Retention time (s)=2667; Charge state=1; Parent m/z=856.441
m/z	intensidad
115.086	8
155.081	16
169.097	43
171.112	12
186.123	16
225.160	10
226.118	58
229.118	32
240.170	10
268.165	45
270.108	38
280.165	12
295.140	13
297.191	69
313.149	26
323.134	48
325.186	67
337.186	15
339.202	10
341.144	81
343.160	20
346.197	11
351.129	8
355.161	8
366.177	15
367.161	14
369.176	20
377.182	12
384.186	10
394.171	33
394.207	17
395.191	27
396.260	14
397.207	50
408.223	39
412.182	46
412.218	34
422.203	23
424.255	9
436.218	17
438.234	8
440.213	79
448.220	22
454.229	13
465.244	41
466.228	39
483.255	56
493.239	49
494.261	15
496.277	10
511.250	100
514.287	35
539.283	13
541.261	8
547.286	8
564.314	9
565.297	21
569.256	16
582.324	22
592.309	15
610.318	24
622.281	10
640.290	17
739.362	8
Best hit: VADGPAVEV, 0.99
Elemental formula: C37H61N9O14; Calculated mass: 855.4338 Da; Matched intensity: 51%; Backbone bonds with an ion: 6 of 8; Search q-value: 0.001; From protein: FK506-binding protein 15 (FKBP15, Q5T1M5); Position in protein: 188-196; Protein's organism: Homo sapiens; Measured neutral mass: 855.434 Da
Fragment annotation:
mz,ion
171.112,b2
226.118,internal GPA
229.118,y2-H2O
268.165,internal PAV
270.108,internal DGP
325.186,internal GPAV
341.144,internal ADGP
343.160,b4
346.197,y3
397.207,internal PAVE
412.218,a5
422.203,b5-H2O
440.213,b5
483.255,a6
493.239,b6-H2O
496.277,y5-H2O
511.250,b6
514.287,y5
582.324,a7
592.309,b7-H2O
610.318,b7
739.362,b8

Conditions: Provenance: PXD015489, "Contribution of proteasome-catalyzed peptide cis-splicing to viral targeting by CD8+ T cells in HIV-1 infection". Source organism: Homo sapiens. Sample conditions: strain: C8166; material: T cell line cells; treatment: HIV-1 IIIB infection; extract: HLA class I-bound peptides (W6/32 immunoprecipitation). Data were acquired on peptides that had not been treated with a protease. Instrument: Orbitrap Fusion Lumos.